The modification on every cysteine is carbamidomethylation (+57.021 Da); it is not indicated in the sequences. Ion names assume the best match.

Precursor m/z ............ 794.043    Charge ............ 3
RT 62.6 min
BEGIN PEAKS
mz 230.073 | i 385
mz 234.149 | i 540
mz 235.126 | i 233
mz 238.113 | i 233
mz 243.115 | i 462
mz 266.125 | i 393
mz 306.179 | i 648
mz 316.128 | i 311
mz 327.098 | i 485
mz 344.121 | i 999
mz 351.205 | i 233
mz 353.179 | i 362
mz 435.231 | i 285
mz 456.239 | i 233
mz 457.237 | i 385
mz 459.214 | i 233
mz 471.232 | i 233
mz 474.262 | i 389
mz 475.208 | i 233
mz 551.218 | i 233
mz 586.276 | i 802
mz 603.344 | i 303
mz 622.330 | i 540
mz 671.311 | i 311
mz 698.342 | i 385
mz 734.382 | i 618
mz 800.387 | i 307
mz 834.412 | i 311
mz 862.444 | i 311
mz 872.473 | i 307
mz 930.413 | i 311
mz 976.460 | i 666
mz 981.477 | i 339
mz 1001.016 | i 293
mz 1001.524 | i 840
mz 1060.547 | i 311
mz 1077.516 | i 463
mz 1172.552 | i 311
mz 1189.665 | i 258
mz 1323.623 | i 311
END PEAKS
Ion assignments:
230.073: b2
234.149: y2
316.128: a3
327.098: b3-NH3
344.121: b3
457.237: QQLS internal
603.344: y5
734.382: y6
800.387: b7
862.444: y7
1077.516: y9
1172.552: b11
1323.623: y11
Peptide: DNNIEITLGSDMTNQMQQLSK
Reliability: near certain, 99%
PTMs: none | Formula: C96H162N28O38S2 | Theoretical neutral mass: 2379.1046 Da | Intensity explained: 36% | Bonds covered: 10 of 20 | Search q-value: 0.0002 | Order not shown by the fragments: D1-N2, I4-T7, L8-S10, T13-N14, Q17-L19, S20-K21

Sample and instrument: The enzyme used for digestion was trypsin.